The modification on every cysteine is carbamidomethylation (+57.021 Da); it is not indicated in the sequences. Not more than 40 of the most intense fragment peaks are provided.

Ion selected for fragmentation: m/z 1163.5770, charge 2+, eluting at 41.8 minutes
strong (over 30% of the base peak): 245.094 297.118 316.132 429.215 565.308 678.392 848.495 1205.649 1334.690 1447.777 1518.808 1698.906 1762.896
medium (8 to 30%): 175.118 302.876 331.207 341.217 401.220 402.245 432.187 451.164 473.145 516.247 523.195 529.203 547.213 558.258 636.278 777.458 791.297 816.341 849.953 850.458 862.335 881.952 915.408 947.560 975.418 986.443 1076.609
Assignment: QGQYSPM[Oxidation]AIEEQ[Deamidated]VAVIYAGVR - 0.90; or QGQYSP[Oxidation]MAIEEQ[Deamidated]VAVIYAGVR - 0.10
Molecular formula: C102H160N26O34S
Monoisotopic mass: 2325.1311 Da
Precursor mass error: +3.6 ppm
Intensity explained: 85%
Bonds covered: 14 of 20
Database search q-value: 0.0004
Peak labels, taking the likeliest candidate: 1334.690 (y12), 565.308 (y5), 678.392 (y6), 316.132 (int PM[Oxidation]A), 297.118 (b3-NH3), 1698.906 (y16-CH4SO), 848.495 (y8), 429.215 (int PM[Oxidation]AI), 245.094 (int PM[Oxidation]), 1205.649 (y11), 1447.777 (y13), 1762.896 (y16), 1518.808 (y14), 947.560 (y9), 881.952 (y16^2), 777.458 (y7), 1076.609 (y10), 558.258 (int PM[Oxidation]AIE), 402.245 (y4), 175.118 (y1), 331.207 (y3), 547.213 (b5-NH3), 791.297 (b7-NH3), 862.335 (b8-NH3), 850.458 (y16-CH4SO^2 M+1), 975.418 (b9-NH3), 849.953 (y16-CH4SO^2)

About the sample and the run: Biological source: Mus musculus. Co-immunoprecipitation proteomics from mouse hearts to examine interaction partners of BCKDH complex component DBT and of MCCA in wild type versus mitolnc-deficient mice. Specific antibody pull-downs are compared with IgG control pull-downs, with three biological replicates per group, each analysed as several runs. Sample conditions: genotype: wild type; treatment: anti-MCCA antibody pull-down. enzyme=trypsin. Instrument and fragmentation method: Q Exactive, HCD.